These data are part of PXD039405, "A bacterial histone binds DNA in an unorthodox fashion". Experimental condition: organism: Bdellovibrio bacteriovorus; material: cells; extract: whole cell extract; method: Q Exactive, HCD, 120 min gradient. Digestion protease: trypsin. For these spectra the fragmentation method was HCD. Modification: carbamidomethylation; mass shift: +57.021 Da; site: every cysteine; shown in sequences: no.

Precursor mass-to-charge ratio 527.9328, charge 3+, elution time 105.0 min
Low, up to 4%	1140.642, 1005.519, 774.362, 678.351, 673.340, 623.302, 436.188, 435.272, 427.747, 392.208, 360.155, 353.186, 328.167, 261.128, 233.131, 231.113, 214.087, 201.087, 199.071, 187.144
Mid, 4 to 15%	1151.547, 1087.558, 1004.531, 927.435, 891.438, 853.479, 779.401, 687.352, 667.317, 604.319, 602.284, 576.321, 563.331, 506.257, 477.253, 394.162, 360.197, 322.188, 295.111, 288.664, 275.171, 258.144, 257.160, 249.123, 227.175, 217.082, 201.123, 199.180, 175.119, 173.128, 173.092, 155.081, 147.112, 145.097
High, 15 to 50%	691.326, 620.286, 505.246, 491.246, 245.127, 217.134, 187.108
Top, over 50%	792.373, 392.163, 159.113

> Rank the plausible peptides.
SVPFM[Oxidation]LVTAESEQK - 0.99

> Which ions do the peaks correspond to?
a2: 159.113
y7: 792.373
int PFM[Oxidation]: 392.163
int PFM[Oxidation]L: 505.246
y4: 491.246
y6: 691.326
y5: 620.286
b2: 187.108
int PF: 245.127
int PF-28: 217.134
y8: 891.438
y2-17: 258.144
y2: 275.171
y1: 147.112
y9: 1004.531
int VT-28: 173.128
int TA: 173.092
y5-18: 602.284
int PFM[Oxidation]LV: 604.319
int VT: 201.123
y10: 1151.547
int FM[Oxidation]: 295.111
int ES: 217.082
int TA-18: 155.081
y2-18: 257.160
y10-64: 1087.558
int TA-28: 145.097
int M[Oxidation]LV: 360.197
int M[Oxidation]L-28: 233.131
y7-18: 774.362
int AE: 201.087
b6-18: 673.340
int ES-18: 199.071
int M[Oxidation]L: 261.128

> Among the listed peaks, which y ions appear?
y1, y2, y4, y5, y6, y7, y8, y9 and y10.

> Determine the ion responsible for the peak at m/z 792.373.
Ion: y7. m/z: 792.373. Corresponds to the last 7 residues (TAESEQK), charge 1+.

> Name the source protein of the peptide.
Response regulator (B9G79_09925, A0A1Z3N8R7, Bdellovibrio bacteriovorus), residues 85 to 98.

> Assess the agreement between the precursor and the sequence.
theoretical_mz=527.9325; error=+0.6 ppm.